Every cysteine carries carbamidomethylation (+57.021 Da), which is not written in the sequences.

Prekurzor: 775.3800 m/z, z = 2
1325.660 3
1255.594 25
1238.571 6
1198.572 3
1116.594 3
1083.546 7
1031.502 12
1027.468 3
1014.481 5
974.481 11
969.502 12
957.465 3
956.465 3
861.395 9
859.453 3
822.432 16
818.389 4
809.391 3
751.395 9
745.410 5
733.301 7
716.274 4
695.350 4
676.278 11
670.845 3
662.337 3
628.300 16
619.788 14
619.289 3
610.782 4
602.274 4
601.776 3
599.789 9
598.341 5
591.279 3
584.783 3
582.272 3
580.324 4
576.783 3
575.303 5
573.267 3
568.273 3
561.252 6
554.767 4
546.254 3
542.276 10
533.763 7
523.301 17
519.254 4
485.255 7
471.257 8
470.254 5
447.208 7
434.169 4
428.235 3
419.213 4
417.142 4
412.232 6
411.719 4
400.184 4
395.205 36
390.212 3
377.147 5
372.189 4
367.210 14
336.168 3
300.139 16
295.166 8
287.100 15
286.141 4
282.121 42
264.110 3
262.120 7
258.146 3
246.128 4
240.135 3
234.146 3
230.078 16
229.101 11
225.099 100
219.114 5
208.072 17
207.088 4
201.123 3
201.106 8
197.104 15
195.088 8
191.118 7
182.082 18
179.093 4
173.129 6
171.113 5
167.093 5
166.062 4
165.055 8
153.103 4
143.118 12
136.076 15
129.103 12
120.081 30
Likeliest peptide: SHGLKPMAFNDGIY
Match confidence: firm
Modifications: none
Formula: C70H104N18O20S
Theoretical neutral mass: 1548.7395 Da
Mass error: +3.8 ppm
Peptide ends: one end was not made by the enzyme
Assignments:
immonium F	120.081
immonium Y	136.076
internal GL-CO	143.118
internal HG-CO	167.093
internal GL	171.113
y1	182.082
internal AF-CO	191.118
internal HG	195.088
a2	197.104
internal PM-CO	201.106
b2-H2O	207.088
internal AF	219.114
b2	225.099
internal PM	229.101
internal ND	230.078
internal FN	262.120
b3-H2O	264.110
b3	282.121
internal DGI	286.141
internal NDG	287.100
y2	295.166
internal PMA	300.139
a4	367.210
internal FND	377.147
b4	395.205
internal NDGI	400.184
b8++	411.719
internal KPMA	428.235
internal FNDG	434.169
internal PMAF	447.208
b9++	485.255
b5	523.301
b10-NH3++	533.763
b10++	542.276
internal PMAFN	561.252
b11-NH3++	591.279
b11++	599.789
b12-H2O++	619.289
b12-NH3++	619.788
b12++	628.300
internal PMAFND	676.278
b7	751.395
b8	822.432
b9	969.502
y9	1027.468
b10	1083.546
b11	1198.572
b12-NH3	1238.571
b12	1255.594
y12	1325.660

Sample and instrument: enzyme=trypsin. Tandem mass spectra were obtained on Orbitrap Fusion Lumos by means of HCD fragmentation.